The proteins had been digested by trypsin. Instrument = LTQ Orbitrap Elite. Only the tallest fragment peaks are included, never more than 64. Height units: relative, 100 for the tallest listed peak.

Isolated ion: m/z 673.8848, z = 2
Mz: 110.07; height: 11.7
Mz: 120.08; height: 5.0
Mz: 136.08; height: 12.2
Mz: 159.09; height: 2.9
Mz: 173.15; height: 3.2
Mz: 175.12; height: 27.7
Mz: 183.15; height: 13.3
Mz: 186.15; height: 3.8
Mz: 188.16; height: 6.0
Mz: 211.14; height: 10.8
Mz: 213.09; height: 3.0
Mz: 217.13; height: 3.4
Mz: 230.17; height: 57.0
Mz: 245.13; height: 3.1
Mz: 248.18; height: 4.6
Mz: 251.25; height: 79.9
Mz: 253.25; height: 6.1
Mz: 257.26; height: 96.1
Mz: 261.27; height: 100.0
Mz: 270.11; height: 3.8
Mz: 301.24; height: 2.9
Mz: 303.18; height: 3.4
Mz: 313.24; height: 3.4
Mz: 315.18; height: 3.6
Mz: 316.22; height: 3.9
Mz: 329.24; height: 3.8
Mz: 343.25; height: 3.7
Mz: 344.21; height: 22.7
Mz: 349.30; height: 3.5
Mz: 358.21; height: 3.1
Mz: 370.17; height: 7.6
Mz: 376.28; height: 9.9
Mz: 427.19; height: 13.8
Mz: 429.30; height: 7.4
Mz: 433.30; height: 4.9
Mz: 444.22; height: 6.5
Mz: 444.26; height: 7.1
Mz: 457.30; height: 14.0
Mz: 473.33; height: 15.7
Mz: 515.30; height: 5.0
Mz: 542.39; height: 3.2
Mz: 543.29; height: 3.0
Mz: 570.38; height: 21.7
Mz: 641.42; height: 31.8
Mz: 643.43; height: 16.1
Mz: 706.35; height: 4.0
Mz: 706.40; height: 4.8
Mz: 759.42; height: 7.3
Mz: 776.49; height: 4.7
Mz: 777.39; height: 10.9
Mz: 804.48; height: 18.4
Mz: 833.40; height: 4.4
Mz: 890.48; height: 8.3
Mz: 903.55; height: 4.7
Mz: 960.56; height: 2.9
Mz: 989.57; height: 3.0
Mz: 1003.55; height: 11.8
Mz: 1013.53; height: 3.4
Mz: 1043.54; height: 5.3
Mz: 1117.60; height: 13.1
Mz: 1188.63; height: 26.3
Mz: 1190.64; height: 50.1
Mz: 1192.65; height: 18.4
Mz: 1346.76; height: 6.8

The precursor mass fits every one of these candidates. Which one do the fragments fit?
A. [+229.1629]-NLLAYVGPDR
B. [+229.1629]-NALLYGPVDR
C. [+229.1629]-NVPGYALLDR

[+229.1629]-NLLAYVGPDR, choice A. Matched b and y ion counts: 14 for A, 7 for B and 3 for C.

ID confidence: almost certain
What each peak is: {"230.17": "whole tag", "641.42": "b4", "175.12": "y1", "344.21": "b1", "570.38": "b3", "804.48": "b5", "457.30": "b2", "427.19": "y4-17", "136.08": "imm. Y", "1003.55": "y9", "777.39": "y7", "890.48": "y8", "370.17": "y3-17", "429.30": "a2", "1346.76": "prec", "444.22": "y4", "903.55": "b6", "706.35": "y6", "316.22": "a1", "270.11": "int GPD", "542.39": "a3", "543.29": "y5", "960.56": "b7"}